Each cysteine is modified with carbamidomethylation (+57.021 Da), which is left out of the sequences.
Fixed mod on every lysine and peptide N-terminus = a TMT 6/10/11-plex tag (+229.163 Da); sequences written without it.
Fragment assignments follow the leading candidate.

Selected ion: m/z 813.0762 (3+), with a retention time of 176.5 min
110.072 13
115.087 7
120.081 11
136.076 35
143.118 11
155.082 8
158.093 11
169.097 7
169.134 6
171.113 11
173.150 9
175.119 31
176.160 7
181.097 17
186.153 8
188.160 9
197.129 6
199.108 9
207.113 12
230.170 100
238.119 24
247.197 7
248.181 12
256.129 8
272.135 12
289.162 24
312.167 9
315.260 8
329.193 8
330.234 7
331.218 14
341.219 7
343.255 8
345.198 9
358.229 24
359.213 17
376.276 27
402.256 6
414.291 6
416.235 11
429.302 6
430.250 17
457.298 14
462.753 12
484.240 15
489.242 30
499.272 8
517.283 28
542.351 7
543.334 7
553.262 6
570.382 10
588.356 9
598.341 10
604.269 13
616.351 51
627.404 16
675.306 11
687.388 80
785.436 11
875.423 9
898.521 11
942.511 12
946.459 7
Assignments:
m/z 175.119: y1 +R
m/z 289.162: y2 +N
m/z 489.242: y4 +AE
m/z 604.269: y5 +D
m/z 675.306: y6 +A
m/z 875.423: y8 +SL
m/z 946.459: y9 +A
m/z 345.198: b1 +D
m/z 416.235: b2 +A
m/z 517.283: b3 +T
m/z 616.351: b4 +V
m/z 687.388: b5 +A
m/z 942.511: b8 +PTG
m/z 158.093: y1-NH3
m/z 272.135: y2-NH3
m/z 499.272: b3-H2O
m/z 598.341: b4-H2O
m/z 588.356: a4
m/z 143.118: internal VA-CO
m/z 169.097: internal AP
m/z 171.113: internal VA
m/z 181.097: internal PT-H2O
m/z 199.108: internal PT
m/z 238.119: internal PTG-H2O
m/z 256.129: internal PTG
m/z 484.240: internal PTGLD
m/z 136.076: Y immonium
m/z 230.170: tag ion
Peptide: DATVAPTGLDSAYASLADAENR
Estimated confidence: 99%
Modified residues: only the fixed ones
Theoretical neutral mass: 2436.1972 Da
Intensity explained: 62%
Cleavages seen: 13 of 21
Source protein: Uncharacterized protein (EMIHUDRAFT_365759, R1D3T5)
Position in protein: 126-147
Termini: one end was not made by the enzyme
Order taken from the database: P6-G8, L9-Y13, S15-L16, A19-E20

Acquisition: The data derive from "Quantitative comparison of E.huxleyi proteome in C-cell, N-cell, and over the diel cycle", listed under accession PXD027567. The sample originates from Emiliania huxleyi. Digestion protease: trypsin. For these measurements the instrument was Q Exactive HF and fragmentation was done by HCD.